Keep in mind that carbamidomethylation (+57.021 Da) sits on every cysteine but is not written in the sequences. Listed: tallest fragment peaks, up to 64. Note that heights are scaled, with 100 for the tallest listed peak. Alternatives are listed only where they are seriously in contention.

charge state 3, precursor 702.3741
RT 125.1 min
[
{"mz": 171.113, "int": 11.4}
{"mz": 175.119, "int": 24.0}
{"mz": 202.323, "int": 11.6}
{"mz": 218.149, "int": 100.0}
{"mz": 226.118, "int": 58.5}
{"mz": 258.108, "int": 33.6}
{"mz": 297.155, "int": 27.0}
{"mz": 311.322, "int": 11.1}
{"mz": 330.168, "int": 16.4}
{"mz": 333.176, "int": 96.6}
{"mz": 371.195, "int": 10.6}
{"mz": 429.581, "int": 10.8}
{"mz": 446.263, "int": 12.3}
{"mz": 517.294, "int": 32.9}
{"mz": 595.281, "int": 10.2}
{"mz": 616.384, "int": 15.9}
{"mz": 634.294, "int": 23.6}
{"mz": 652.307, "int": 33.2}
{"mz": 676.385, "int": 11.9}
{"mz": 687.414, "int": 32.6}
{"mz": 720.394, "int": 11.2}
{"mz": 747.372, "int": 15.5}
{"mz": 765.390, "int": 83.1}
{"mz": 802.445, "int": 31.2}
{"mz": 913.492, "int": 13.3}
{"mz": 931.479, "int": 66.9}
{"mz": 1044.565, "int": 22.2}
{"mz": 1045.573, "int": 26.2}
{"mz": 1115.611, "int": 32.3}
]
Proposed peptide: GVHEGTALPQAIEDATNLLR [90%]
Modified residues: none; Chemical formula: C90H149N27O31; Calculated monoisotopic mass: 2104.0913 Da; Mass error: +4.4 ppm; Intensity explained: 56%; Protein match: tRNA and rRNA cytosine-C5-methylase (Sun protein) (sun, Q1LHE2); Protein's organism: Cupriavidus metallidurans; Precursor neutral mass: 2104.100 Da; Order not shown by the fragments: G1-A7, P9-Q10, T16-L19
Ions assigned:
[
{"mz": 171.113, "int": 11.4} [?]
{"mz": 175.119, "int": 24.0} [y1]
{"mz": 202.323, "int": 11.6} [?]
{"mz": 218.149, "int": 100.0} [?]
{"mz": 226.118, "int": 58.5} [int. PQ]
{"mz": 258.108, "int": 33.6} [?]
{"mz": 297.155, "int": 27.0} [int. PQA]
{"mz": 311.322, "int": 11.1} [?]
{"mz": 330.168, "int": 16.4} [?]
{"mz": 333.176, "int": 96.6} [?]
{"mz": 371.195, "int": 10.6} [?]
{"mz": 429.581, "int": 10.8} [?]
{"mz": 446.263, "int": 12.3} [?]
{"mz": 517.294, "int": 32.9} [?]
{"mz": 595.281, "int": 10.2} [?]
{"mz": 616.384, "int": 15.9} [y5]
{"mz": 634.294, "int": 23.6} [b7-H2O]
{"mz": 652.307, "int": 33.2} [b7]
{"mz": 676.385, "int": 11.9} [?]
{"mz": 687.414, "int": 32.6} [y6]
{"mz": 720.394, "int": 11.2} [?]
{"mz": 747.372, "int": 15.5} [b8-H2O]
{"mz": 765.390, "int": 83.1} [b8]
{"mz": 802.445, "int": 31.2} [y7]
{"mz": 913.492, "int": 13.3} [?]
{"mz": 931.479, "int": 66.9} [y8]
{"mz": 1044.565, "int": 22.2} [y9]
{"mz": 1045.573, "int": 26.2} [y9 isotope]
{"mz": 1115.611, "int": 32.3} [y10]
]

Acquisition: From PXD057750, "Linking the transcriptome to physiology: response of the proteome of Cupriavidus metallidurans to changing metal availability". Sampled organism(s): Cupriavidus metallidurans CH34. Cupriavidus metallidurans CH34 and its plasmid-free derivative AE104 were challenged with a toxic metal mix or starved of metals with EDTA and compared with untreated controls. Label-free bottom-up proteomics measured the proteome changes after 3 hours (1.5 cell duplications), in soluble and membrane fractions. Sample details: medium: Tris-buffered mineral salt medium with sodium gluconate. Proteins were digested with trypsin. Acquisition details: instrument Orbitrap Exploris 480, fragmentation HCD.